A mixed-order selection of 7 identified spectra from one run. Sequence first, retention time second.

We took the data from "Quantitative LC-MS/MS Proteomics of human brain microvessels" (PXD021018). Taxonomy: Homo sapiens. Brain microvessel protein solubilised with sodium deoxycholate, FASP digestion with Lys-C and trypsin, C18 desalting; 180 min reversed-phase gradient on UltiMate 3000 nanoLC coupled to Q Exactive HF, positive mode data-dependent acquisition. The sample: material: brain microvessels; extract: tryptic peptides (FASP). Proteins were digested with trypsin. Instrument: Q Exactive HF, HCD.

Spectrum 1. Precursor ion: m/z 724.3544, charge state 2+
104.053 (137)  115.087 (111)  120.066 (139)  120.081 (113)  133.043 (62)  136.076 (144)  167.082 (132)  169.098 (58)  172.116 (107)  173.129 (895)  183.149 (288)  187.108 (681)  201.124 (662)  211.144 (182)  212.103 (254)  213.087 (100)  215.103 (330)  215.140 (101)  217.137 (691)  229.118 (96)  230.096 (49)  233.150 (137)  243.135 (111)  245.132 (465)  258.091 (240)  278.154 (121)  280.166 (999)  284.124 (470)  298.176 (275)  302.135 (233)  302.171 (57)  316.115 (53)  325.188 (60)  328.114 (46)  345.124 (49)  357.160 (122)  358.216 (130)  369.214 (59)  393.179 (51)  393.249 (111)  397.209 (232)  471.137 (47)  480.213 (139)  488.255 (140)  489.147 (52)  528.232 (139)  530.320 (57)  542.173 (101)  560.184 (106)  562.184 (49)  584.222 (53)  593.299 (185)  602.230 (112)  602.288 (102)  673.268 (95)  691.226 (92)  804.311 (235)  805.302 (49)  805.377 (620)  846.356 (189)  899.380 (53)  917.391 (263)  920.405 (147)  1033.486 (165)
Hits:
1. DVSLLDPDLSDMK - confident, 99%
Peaks accounted for: 104.053 [imm M]; 187.108 [a(2)]; 215.103 [b(2)]; 278.154 [y(2)]; 284.124 [b(3)-H2O]; 302.135 [b(3)]; 328.114 [DPD internal]; 393.179 [y(3)]; 397.209 [b(4)-H2O]; 480.213 [y(4)]; 528.232 [PDLSD internal]; 593.299 [y(5)]; 805.377 [y(7)]; 920.405 [y(8)]; 1033.486 [y(9)]
RT (min): 142.3

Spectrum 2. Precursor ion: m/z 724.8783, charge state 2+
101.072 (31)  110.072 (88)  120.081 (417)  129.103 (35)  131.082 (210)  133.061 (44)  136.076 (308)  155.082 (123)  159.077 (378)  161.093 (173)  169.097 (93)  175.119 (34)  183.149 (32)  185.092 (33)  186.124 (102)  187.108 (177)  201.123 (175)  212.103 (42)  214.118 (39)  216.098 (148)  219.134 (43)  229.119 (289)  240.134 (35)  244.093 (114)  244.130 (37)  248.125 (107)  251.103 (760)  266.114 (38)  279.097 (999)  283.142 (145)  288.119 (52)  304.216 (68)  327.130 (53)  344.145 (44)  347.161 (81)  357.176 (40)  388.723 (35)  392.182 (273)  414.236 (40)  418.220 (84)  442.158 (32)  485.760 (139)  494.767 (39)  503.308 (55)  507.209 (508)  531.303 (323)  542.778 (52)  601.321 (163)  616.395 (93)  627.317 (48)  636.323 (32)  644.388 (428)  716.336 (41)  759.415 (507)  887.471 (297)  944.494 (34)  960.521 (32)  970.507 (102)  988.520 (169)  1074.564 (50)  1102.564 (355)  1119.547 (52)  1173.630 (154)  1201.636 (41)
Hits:
1. RNFILDQTNVSAA - confident, 99%
Peaks accounted for: 101.072 [imm Q]; 120.081 [imm F]; 161.093 [y(2)]; 248.125 [y(3)]; 357.176 [LDQ internal]; 418.220 [b(3)]; 485.760 [b(8)-H2O++]; 494.767 [b(8)++]; 503.308 [a(4)]; 531.303 [b(4)]; 542.778 [b(9)-H2O++]; 601.321 [b(10)++]; 616.395 [a(5)]; 636.323 [b(11)-NH3++]; 644.388 [b(5)]; 759.415 [b(6)]; 887.471 [b(7)]; 960.521 [a(8)]; 970.507 [b(8)-H2O]; 988.520 [b(8)]; 1074.564 [a(9)]; 1102.564 [b(9)]; 1201.636 [b(10)]
RT (min): 78.5

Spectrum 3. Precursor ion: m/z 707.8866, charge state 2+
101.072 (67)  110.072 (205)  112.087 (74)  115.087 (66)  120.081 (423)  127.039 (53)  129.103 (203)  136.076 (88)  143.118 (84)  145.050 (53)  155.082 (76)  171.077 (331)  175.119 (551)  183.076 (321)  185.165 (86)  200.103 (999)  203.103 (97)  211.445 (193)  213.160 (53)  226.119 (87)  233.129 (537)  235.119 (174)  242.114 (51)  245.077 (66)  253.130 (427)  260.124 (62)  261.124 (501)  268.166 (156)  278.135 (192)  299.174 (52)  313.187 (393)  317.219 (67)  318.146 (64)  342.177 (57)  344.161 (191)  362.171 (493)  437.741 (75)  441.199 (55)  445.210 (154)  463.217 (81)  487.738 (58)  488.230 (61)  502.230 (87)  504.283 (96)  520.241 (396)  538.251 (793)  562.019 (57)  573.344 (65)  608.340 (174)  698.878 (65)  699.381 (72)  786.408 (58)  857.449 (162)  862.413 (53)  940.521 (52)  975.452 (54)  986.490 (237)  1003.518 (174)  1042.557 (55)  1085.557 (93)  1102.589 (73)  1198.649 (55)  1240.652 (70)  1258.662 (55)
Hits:
1. AQLVEATEELRR - confident, 99%
Peaks accounted for: 101.072 [imm Q]; 112.087 [imm R-NH3]; 175.119 [y(1)]; 183.076 [b(2)-NH3]; 200.103 [b(2)]; 313.187 [b(3)]; 437.741 [y(7)++]; 573.344 [y(4)]; 608.340 [y(10)++]; 698.878 [parent-H2O++]; 699.381 [parent-H2O++ isotope]; 786.408 [y(6)-NH3]; 857.449 [y(7)-NH3]; 986.490 [y(8)-NH3]; 1003.518 [y(8)]; 1085.557 [y(9)-NH3]; 1102.589 [y(9)]; 1198.649 [y(10)-NH3]; 1240.652 [b(11)]
RT (min): 37.3

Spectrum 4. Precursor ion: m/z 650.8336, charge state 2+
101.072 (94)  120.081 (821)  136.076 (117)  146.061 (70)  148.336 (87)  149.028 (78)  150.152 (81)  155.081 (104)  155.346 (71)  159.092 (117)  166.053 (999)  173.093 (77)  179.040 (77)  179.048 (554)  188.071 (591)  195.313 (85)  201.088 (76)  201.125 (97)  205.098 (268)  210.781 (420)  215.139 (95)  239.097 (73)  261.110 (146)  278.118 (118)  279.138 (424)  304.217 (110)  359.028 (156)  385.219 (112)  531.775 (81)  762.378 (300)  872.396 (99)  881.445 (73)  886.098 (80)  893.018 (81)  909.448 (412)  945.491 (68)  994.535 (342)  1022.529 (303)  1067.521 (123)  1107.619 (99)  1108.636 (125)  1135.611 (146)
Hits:
1. RLDFTEFLLM(+15.99) - confident, 99%
Peaks accounted for: 120.081 [imm F]; 166.053 [y(1)]; 215.139 [y(2)-CH4SO]; 279.138 [y(2)]; 385.219 [b(3)]; 762.378 [b(6)]; 909.448 [b(7)]; 994.535 [a(8)]; 1022.529 [b(8)]; 1107.619 [a(9)]; 1135.611 [b(9)]
RT (min): 163.3

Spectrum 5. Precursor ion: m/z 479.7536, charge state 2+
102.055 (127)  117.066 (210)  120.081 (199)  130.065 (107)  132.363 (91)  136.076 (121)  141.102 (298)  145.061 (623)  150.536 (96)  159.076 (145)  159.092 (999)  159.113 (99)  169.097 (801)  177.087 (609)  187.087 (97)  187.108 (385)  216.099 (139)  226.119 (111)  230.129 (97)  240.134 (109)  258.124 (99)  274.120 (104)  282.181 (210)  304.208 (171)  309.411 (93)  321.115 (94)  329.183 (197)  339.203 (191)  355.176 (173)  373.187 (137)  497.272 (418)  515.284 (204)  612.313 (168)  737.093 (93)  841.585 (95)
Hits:
1. VSWAPALGSA - confident, 99%
Peaks accounted for: 117.066 [GS-CO internal]; 145.061 [GS internal]; 159.076 [y(2)-H2O]; 159.092 [imm W]; 159.113 [a(2)]; 169.097 [b(2)-H2O]; 177.087 [y(2)]; 187.108 [b(2)]; 216.099 [y(3)-H2O]; 230.129 [WA-CO internal]; 240.134 [APA internal]; 258.124 [WA internal]; 274.120 [SW internal]; 282.181 [PAL internal]; 329.183 [y(4)-H2O]; 339.203 [PALG internal]; 355.176 [b(3)-H2O]; 373.187 [b(3)]; 497.272 [y(6)-H2O]; 515.284 [y(6)]; 612.313 [b(6)]
RT (min): 106.4

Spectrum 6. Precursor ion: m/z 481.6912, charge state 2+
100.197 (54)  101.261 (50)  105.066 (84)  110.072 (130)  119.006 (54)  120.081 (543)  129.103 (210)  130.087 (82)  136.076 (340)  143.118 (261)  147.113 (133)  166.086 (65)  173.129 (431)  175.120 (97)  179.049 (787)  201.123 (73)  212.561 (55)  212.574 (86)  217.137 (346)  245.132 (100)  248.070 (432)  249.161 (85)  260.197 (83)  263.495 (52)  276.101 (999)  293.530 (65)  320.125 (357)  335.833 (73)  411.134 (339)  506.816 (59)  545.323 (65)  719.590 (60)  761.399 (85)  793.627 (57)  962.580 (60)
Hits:
1. SC(+57.02)YYLPC(+57.02) - probable, 90%
Peaks accounted for: 136.076 [imm Y]; 179.049 [y(1)]; 248.070 [b(2)]; 276.101 [y(2)]; 411.134 [b(3)]
RT (min): 77.4

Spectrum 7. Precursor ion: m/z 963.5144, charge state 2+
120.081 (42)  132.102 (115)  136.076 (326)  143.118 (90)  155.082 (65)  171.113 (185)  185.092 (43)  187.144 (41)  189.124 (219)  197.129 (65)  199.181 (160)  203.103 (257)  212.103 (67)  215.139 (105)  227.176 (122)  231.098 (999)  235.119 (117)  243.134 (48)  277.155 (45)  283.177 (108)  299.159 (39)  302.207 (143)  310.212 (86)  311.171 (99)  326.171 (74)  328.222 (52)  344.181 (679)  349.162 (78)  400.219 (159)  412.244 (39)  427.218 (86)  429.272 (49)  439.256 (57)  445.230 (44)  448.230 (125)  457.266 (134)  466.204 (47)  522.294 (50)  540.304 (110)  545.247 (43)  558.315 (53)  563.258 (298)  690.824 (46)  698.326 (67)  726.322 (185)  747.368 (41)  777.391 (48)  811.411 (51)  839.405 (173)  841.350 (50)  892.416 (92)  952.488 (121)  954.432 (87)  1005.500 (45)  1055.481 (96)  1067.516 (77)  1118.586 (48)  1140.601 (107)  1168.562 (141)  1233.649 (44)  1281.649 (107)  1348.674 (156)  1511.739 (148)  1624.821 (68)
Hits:
1. TELLTLDPHNVDYLLGL - confident, 99%
Peaks accounted for: 132.102 [y(1)]; 136.076 [imm Y]; 171.113 [y(2)-H2O]; 187.144 [LT-CO internal]; 189.124 [y(2)]; 197.129 [LT-H2O internal]; 199.181 [LL-CO internal]; 203.103 [a(2)]; 215.139 [LT internal]; 227.176 [LL internal]; 231.098 [b(2)]; 235.119 [PH internal]; 243.134 [EL internal]; 277.155 [YL internal]; 302.207 [y(3)]; 310.212 [LLT-H2O internal]; 326.171 [b(3)-H2O]; 328.222 [LLT internal]; 344.181 [b(3)]; 349.162 [PHN internal]; 427.218 [TLDP internal]; 429.272 [a(4)]; 439.256 [b(4)-H2O]; 448.230 [PHNV internal]; 457.266 [b(4)]; 466.204 [HNVD internal]; 540.304 [b(5)-H2O]; 558.315 [b(5)]; 563.258 [PHNVD internal]; 726.322 [PHNVDY internal]; 747.368 [b(13)-H2O++]; 1140.601 [y(10)]; 1233.649 [b(11)]; 1348.674 [b(12)]; 1511.739 [b(13)]; 1624.821 [b(14)]
RT (min): 171.7